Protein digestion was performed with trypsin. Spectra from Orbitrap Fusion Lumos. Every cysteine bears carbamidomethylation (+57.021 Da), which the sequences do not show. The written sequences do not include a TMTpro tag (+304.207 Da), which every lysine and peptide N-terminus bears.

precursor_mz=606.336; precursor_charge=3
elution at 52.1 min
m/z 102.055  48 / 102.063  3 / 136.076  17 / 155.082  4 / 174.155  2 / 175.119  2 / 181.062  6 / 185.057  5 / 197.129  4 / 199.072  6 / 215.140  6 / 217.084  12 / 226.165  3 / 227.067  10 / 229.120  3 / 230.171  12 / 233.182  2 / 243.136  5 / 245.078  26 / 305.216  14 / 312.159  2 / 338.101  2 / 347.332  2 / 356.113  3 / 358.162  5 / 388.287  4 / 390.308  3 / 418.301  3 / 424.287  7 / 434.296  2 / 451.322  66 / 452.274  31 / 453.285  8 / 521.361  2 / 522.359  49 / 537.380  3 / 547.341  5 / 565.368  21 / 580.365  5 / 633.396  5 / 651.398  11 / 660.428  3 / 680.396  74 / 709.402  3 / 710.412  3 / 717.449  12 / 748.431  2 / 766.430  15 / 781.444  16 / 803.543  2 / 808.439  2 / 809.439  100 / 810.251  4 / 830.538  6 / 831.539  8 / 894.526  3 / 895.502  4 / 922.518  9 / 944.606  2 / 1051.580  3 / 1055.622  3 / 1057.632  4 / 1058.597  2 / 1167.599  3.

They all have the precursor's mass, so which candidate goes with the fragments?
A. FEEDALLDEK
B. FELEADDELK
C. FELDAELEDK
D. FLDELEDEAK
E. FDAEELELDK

Which one? D, FLDELEDEAK.

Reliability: confident
Assigned peaks: 451.32 = y1; 226.17 = y1(2+); 522.36 = y2; 651.40 = y3; 766.43 = y4; 565.37 = b2; 680.40 = b3; 809.44 = b4; 922.52 = b5; 434.30 = y1-NH3; 633.40 = y3-H2O; 424.29 = a1; 537.38 = a2; 781.44 = a4; 894.53 = a5; 215.14 = internal EL-CO; 217.08 = internal DE-CO; 227.07 = internal DE-H2O; 229.12 = internal LD; 243.14 = internal EL; 245.08 = internal DE; 358.16 = internal LDE; 102.06 = E immonium; 305.22 = cleaved tag